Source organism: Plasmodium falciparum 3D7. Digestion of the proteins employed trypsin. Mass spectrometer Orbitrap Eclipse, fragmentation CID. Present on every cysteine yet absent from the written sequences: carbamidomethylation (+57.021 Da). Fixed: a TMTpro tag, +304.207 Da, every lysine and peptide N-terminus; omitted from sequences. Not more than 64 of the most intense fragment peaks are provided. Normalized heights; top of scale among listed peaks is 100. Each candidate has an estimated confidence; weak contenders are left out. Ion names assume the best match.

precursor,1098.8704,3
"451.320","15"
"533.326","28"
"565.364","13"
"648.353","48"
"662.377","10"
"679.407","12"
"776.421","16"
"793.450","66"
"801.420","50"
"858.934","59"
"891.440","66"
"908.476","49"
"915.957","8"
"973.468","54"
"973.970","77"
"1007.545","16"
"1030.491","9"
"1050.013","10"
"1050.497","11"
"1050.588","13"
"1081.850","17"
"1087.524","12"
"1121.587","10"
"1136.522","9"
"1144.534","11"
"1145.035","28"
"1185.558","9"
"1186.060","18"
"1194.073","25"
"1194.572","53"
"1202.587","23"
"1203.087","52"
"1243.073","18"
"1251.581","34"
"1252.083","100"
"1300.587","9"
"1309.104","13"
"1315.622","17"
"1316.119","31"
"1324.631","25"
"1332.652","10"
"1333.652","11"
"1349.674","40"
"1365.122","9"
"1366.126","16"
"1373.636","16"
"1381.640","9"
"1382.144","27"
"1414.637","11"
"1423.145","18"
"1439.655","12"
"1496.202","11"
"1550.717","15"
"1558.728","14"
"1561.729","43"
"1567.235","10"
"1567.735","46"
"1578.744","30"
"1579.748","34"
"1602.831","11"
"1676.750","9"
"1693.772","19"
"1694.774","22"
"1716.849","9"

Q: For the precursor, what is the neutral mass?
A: Taking the proton mass 1.00728 off the m/z and then multiplying by 3 gives 3293.589 Da.

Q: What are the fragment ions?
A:
  973.97 b_11^2+ isotope
  891.44 b_5
  793.45 y_4
  858.93 b_9^2+
  973.47 b_11^2+
  1194.57 b_15^2+ isotope
  1203.09 y_15^2+ isotope
  801.42 b_8^2+
  908.48 y_5
  648.35 b_3
  1561.73 y_11-NH3
  1349.67 y_9
  1579.75 y_11 isotope
  1251.58 b_16^2+
  1316.12 y_17-NH3^2+ isotope
  1578.74 y_11
  1145.04 b_14^2+ isotope
  533.33 b_2
  1382.14 y_18^2+ isotope
  1194.07 b_15^2+
  1202.59 y_15^2+
  1694.77 y_12 isotope
  1693.77 y_12
  1243.07 b_16-NH3^2+
  1186.06 b_15-NH3^2+ isotope
  1315.62 y_17-NH3^2+
  1007.55 y_6
  451.32 y_1
  565.36 y_2
  679.41 y_3
  1333.65 y_9-NH3 isotope
  1144.53 b_14^2+
  1121.59 y_7
  662.38 b_6^2+
  1332.65 y_9-NH3
  1716.85 b_9
  1676.75 y_12-NH3
  1381.64 y_18^2+
  1185.56 b_15-NH3^2+
  1030.49 b_12^2+
  915.96 b_10^2+

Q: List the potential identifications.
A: LDDQDKYDDNDNNNVDNNNK [secure]

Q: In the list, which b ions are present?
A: b2, b3, b5, b6, b8, b9, b10, b11, b12, b14, b15 and b16.

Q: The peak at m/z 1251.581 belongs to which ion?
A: The m/z 1251.581 peak is b_16^2+, meaning the first 16 residues (LDDQDKYDDNDNNNVD), charge 2+.

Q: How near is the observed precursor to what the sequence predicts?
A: Calculation gives m/z 1098.8691, hence an error of +1.2 ppm.

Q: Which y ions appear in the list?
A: y1, y2, y3, y4, y5, y6, y7, y9, y11, y12, y15 and y18.